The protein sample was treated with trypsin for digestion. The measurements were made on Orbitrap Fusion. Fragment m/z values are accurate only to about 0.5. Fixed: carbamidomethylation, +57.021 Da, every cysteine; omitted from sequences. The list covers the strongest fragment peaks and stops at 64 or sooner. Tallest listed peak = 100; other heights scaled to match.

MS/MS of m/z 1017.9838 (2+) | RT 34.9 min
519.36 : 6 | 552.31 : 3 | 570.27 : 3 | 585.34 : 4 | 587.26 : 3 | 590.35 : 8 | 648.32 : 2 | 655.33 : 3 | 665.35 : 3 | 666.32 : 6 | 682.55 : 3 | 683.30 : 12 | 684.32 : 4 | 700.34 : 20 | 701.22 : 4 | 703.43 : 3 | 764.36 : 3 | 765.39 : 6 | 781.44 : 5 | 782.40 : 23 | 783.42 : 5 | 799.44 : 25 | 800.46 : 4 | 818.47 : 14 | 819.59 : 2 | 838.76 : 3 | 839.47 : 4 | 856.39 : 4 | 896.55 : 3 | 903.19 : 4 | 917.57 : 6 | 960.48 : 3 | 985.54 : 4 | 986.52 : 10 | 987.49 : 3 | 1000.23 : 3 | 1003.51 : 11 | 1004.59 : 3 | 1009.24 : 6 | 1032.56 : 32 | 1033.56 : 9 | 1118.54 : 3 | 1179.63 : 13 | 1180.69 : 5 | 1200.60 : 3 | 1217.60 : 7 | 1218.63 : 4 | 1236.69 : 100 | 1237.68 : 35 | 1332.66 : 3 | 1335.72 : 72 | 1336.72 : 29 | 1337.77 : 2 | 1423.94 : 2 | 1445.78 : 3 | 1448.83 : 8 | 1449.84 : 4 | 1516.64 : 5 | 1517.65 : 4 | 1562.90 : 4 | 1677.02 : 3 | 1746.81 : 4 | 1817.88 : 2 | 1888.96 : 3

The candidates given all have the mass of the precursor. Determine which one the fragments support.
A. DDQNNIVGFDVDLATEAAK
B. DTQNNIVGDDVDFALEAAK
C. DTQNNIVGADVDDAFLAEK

DDQNNIVGFDVDLATEAAK, listed as A. Compare the matched b and y ions: 29 for A, 4 for B and 2 for C.

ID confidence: very strong, 99%
Fragment assignments: y5 519.36; b5-NH3 570.27; b5 587.26; y6 590.35; b6-NH3 683.30; b6-NH3 13C 684.32; b6 700.34; b6 13C 701.22; y7 703.43; b7-H2O 781.44; b7-NH3 782.40; b7-NH3 13C 783.42; b7 799.44; y8 818.47; y8 13C 819.59; b8-NH3 839.47; b8 856.39; y17(2+) 903.19; y9 917.57; y18(2+) 960.48; b9-H2O 985.54; b9-NH3 986.52; b9-NH3 13C 987.49; b9 1003.51; b9 13C 1004.59; y10 1032.56; y10 13C 1033.56; b10 1118.54; y11 1179.63; y11 13C 1180.69; b11-NH3 1200.60; b11 1217.60; y12 1236.69; y12 13C 1237.68; b12 1332.66; y13 1335.72; y13 13C 1336.72; b13 1445.78; y14 1448.83; y14 13C 1449.84; b14 1516.64; b14 13C 1517.65; y15 1562.90; y16 1677.02; b16 1746.81; b17 1817.88; b18 1888.96